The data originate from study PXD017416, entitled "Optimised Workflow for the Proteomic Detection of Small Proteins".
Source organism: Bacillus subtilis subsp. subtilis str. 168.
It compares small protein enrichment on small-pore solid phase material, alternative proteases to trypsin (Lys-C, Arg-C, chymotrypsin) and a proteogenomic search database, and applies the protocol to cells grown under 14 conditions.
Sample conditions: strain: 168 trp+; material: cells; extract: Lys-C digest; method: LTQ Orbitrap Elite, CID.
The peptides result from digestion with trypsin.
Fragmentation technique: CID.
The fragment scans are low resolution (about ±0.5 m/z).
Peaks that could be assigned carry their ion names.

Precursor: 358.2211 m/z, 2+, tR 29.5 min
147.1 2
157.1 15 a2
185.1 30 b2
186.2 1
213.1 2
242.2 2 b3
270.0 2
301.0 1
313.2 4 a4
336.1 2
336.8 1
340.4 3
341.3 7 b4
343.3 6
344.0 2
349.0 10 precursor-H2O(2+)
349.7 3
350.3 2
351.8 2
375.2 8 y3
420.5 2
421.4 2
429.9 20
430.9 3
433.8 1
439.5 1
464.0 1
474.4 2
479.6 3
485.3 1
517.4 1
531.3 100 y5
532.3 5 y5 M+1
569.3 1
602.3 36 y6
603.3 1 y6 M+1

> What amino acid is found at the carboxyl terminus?
The residue is lysine (K).

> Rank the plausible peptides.
IAGVIDK (prob. 99%)

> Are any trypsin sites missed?
No missed cleavages.